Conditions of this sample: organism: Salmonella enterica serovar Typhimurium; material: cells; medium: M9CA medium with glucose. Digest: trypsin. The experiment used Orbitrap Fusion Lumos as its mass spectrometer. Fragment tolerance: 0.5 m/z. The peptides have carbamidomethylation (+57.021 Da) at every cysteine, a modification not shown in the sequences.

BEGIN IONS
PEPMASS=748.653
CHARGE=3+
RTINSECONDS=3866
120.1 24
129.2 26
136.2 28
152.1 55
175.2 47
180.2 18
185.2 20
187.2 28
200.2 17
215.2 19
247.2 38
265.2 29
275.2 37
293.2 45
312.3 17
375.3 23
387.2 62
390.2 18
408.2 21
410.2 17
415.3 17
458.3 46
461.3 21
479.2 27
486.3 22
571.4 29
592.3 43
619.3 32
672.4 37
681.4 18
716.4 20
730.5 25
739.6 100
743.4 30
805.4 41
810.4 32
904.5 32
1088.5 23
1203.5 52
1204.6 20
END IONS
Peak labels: 175.2 -> y1; 387.2 -> y3; 458.3 -> y4; 571.4 -> y5; 672.4 -> y6; 743.4 -> y7; 247.2 -> b2; 410.2 -> b3; 681.4 -> b6; 810.4 -> b7; 479.2 -> b4-H2O; 592.3 -> b5-H2O
Possible identities:
  MDM[Dioxidation]SLAEDAQETM[Oxidation]ATLAPDR - more likely than not, 75%
  M[Dioxidation]DMSLAEDAQETM[Oxidation]ATLAPDR - less likely, 15%